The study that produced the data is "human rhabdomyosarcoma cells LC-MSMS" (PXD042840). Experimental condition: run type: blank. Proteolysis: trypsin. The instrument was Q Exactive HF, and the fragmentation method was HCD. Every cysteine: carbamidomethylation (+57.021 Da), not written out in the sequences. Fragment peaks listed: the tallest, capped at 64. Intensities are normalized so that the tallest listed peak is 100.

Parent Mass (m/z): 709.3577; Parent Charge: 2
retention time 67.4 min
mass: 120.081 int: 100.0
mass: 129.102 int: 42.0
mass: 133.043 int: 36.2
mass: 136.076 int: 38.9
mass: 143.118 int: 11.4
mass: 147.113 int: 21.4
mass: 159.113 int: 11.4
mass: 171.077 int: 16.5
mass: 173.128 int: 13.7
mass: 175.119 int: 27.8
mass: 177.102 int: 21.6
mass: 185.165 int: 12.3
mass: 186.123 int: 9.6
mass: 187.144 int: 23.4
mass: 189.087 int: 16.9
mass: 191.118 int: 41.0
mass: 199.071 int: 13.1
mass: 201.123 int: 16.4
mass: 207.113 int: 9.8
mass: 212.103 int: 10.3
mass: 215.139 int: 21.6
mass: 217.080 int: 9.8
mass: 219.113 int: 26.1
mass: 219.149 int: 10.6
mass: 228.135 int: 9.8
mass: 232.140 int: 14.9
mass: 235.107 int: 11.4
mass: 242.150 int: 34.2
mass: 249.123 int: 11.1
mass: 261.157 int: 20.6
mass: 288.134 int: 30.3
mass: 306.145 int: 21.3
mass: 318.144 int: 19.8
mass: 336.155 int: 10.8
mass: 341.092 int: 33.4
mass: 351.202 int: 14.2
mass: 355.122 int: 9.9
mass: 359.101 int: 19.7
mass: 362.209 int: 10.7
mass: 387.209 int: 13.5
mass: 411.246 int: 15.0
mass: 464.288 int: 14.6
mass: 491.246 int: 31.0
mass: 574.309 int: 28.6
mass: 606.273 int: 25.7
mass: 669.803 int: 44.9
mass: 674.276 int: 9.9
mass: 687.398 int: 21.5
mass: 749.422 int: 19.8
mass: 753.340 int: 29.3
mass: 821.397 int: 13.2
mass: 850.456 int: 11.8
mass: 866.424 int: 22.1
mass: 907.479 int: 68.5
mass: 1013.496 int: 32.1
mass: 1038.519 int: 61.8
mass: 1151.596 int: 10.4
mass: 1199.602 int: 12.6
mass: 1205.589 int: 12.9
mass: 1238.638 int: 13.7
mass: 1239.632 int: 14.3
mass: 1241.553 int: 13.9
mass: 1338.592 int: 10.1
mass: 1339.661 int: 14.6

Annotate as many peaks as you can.
| m/z | ion |
|---|---|
| 147.113 | y1 |
| 261.157 | y2 |
| 491.246 | y4 |
| 606.273 | y5 |
| 753.340 | y6 |
| 866.424 | y7 |
| 1013.496 | y8 |
| 1199.602 | y10 |
| 219.113 | b2 |
| 306.145 | b3 |
| 129.102 | y1-H2O |
| 288.134 | b3-H2O |
| 191.118 | a2 |
| 120.081 | Imm-F |

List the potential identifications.
* AFSVFLFN[Deamidated]TENK (0.99)

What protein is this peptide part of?
Isopentenyl-diphosphate Delta-isomerase 1 (IDI1, Q13907), residues 53 to 64.